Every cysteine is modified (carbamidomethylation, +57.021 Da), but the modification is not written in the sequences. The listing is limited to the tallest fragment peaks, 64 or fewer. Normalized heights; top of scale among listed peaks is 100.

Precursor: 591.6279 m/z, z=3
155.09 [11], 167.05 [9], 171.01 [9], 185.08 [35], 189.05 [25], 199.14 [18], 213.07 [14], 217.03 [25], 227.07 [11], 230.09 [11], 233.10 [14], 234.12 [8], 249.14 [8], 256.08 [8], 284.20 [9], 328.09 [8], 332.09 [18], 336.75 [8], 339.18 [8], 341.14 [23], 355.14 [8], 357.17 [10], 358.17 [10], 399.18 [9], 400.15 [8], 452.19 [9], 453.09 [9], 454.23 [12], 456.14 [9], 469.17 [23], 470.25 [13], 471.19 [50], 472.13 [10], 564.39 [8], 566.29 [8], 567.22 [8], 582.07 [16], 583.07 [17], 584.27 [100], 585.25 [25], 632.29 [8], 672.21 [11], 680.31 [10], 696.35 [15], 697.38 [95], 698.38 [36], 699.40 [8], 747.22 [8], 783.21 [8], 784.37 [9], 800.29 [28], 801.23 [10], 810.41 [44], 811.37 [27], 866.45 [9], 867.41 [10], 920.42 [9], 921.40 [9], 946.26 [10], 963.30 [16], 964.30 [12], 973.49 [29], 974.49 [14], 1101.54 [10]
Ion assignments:
185.08  y1 +R(+10.01)
256.08  y2 +A
357.17  y3 +T
471.19  y4 +N
584.27  y5 +L
697.38  y6 +I
810.41  y7 +L
973.49  y8 +Y
1101.54  y9 +Q
217.03  b2 +SE
332.09  b3 +D
672.21  b6 +PDQ
336.75  b6 2+
800.29  b7 +Q
963.30  b8 +Y
167.05  y1-H2O
339.18  y3-H2O
566.29  y5-H2O
567.22  y5-NH3
680.31  y6-NH3
189.05  a2
472.13  y4 iso1
585.25  y5 iso1
698.38  y6 iso1
801.23  b7 iso1
811.37  y7 iso1
964.30  b8 iso1
974.49  y8 iso1
Leading candidate: SEDPDQQYLILNTAR(+10.01)
Confidence: confident, 99%
Formula: C69[13C]6H119N17[15N]4O28
Calculated mass: 1771.8616 Da
Precursor mass error: +0.1 ppm
Matched intensity: 63%
Protein match: Vacuolar protein sorting-associated protein 35 (VPS35, Q96QK1)
Position in protein: 500-514
Species: Homo sapiens
Neutral mass: 1771.862 Da
Residues whose order the peaks leave open: S1-E2, P4-Q6

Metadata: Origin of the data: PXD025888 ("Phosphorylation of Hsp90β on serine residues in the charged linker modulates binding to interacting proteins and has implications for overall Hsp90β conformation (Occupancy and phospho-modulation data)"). Origin (species): Homo sapiens. Mass spectrometer used: Orbitrap Fusion. Fragment masses are of low resolution, good to about 0.5 m/z.